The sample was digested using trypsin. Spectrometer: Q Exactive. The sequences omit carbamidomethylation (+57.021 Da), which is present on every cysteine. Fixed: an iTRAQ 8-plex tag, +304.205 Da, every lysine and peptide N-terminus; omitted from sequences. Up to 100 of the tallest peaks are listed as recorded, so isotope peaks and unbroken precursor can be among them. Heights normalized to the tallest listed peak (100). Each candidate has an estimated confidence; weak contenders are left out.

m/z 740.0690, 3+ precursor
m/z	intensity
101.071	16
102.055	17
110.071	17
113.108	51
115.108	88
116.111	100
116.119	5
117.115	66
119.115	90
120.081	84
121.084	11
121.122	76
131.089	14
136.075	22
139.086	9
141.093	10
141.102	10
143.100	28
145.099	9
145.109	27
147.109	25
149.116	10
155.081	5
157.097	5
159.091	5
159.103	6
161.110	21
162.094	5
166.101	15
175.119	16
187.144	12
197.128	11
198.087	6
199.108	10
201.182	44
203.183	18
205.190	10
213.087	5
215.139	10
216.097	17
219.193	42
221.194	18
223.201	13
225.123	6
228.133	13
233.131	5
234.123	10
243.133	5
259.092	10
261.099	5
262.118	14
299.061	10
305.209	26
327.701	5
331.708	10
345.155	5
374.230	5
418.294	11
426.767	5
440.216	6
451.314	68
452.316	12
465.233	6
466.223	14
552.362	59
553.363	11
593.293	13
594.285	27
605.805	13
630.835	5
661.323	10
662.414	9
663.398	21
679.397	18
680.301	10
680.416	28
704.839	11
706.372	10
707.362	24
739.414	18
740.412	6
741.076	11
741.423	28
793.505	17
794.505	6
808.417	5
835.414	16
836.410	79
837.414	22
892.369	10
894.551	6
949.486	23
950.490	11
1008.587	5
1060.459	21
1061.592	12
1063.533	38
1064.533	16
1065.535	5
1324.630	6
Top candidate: CQ[Deamidated]LEINFNTLQTK (prob. 0.98)
Error: -3.3 ppm
Explained intensity: 54%
Backbone bonds with an ion: 12 of 12
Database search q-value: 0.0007
Precursor neutral mass: 2217.185 Da
Residues the ladder does not order: none
Interpreted peaks: reporter ion at 116.111, reporter ion at 119.115, reporter ion at 115.108, b4 at 836.410, reporter ion at 121.122, y1 at 451.314, reporter ion at 117.115, y2 at 552.362, reporter ion at 113.108, b6 at 1063.533, y3 at 680.416, b2 at 594.285, cleaved tag at 305.209, b3 at 707.362, b5 at 949.486, b4 isotope at 837.414, y3-NH3 at 663.398, E immonium at 102.055, y4 at 793.505, Q immonium at 101.071, b6 isotope at 1064.533, y1 isotope at 452.316, b5 isotope at 950.490, y2 isotope at 553.363, y3-H2O++ at 331.708, y3-H2O at 662.414, y4 isotope at 794.505, y5 at 894.551, b1 at 465.233, b8 at 1324.630, a4 at 808.417, reporter ion at 116.119, b6 2nd isotope at 1065.535, y6 at 1008.587